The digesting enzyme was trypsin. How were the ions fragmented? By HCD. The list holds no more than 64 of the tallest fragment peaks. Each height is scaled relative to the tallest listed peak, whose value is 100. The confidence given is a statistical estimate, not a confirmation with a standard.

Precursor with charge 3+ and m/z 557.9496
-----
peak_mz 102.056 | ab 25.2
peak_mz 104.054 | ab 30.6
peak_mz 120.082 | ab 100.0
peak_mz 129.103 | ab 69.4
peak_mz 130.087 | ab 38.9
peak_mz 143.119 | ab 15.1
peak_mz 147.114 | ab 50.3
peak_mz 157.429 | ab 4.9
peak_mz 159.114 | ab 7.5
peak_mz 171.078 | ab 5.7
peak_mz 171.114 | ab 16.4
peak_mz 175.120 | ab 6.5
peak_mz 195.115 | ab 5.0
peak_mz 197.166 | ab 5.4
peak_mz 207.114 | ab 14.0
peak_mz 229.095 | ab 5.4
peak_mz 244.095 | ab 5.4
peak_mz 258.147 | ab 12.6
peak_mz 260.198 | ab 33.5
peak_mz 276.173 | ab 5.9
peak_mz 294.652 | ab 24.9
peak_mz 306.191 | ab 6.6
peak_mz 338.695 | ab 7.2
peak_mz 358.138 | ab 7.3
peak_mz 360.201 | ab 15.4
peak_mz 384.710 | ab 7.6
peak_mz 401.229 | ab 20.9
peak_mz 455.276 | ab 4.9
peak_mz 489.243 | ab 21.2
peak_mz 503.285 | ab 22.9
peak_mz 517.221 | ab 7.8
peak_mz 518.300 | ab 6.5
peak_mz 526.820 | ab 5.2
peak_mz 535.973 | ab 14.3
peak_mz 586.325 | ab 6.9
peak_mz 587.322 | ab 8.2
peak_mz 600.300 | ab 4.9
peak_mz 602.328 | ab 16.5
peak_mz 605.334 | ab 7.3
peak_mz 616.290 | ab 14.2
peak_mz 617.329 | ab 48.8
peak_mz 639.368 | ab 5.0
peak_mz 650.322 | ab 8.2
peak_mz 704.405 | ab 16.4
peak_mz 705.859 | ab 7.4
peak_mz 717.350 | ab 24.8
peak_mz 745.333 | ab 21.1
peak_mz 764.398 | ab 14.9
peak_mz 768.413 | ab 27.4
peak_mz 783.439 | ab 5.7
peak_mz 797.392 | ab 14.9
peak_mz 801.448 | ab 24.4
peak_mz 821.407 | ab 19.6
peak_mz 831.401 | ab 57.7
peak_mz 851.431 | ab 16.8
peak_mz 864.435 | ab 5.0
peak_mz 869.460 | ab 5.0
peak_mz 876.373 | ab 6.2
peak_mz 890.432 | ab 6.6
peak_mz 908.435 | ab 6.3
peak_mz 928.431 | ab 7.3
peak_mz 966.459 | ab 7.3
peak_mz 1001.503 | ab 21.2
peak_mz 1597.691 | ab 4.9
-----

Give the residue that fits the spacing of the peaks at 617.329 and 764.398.
The residue matching the gap of 147.069 is phenylalanine (F), residue mass 147.068.

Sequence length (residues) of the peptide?
Length: 14 residues.

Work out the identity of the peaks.
102.056 [imm. E], 120.082 [imm. F], 129.103 [y1-H2O], 130.087 [y1-NH3], 147.114 [y1], 260.198 [y2], 276.173 [b2], 358.138 [internal NNE], 503.285 [y4], 518.300 [b4], 587.322 [b5-H2O], 600.300 [y5-NH3], 605.334 [b5], 617.329 [y5], 764.398 [y6], 821.407 [b7], 851.431 [y7], 890.432 [b8-H2O], 908.435 [b8], 966.459 [y8]

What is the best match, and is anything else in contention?
KFLESTDSFNNELK, almost certain
Another precursor seems to contribute: MDRNVEMFM(ox)NIEK (3+, m/z 558.26): 517.221 [b4], 616.290 [b5], 650.322 [y5], 745.333 [b6], 797.392 [y6], 876.373 [b7], 928.431 [y7]